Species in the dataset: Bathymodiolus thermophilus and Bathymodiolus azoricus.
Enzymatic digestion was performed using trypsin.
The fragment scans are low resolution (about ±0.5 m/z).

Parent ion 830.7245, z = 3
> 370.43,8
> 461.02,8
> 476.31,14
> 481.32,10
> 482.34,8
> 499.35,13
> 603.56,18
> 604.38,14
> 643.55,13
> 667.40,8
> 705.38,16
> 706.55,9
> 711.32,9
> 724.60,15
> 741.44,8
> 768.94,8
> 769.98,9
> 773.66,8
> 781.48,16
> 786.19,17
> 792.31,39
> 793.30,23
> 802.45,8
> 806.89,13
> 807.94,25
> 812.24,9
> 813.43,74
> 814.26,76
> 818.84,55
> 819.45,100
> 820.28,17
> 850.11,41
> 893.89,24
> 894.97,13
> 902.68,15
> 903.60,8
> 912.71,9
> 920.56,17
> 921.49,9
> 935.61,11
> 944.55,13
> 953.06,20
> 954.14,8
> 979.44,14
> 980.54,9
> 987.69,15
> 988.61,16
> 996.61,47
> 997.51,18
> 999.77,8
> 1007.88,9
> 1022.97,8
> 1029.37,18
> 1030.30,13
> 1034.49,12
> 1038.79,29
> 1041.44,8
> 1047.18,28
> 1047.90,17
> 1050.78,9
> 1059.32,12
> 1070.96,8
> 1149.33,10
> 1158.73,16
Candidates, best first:
- LGNITSTNQNNQGNNQSTQTEAR	0.99
Modified residues: none; Formula: C96H160N36O42; Precursor mass error: +1.0 ppm; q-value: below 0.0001; Precursor neutral mass: 2489.152 Da; Stretches of unproven order: L1-I4, N8-Q9, G13-N14, T18-Q19, T20-A22
Identified fragments: 476.31: y4, 481.32: b5-H2O, 499.35: b5, 603.56: y11^2+, 643.55: b12^2+, 667.40: y12^2+, 705.38: y6, 706.55: y6 isotope, 724.60: y13^2+, 781.48: y14^2+, 786.19: b15^2+, 792.31: y7, 793.30: y7 isotope, 850.11: b16^2+, 902.68: y16^2+, 920.56: y8, 921.49: y8 isotope, 953.06: y17^2+, 996.61: y18^2+, 1034.49: y9, 1047.18: y19^2+, 1158.73: b22^2+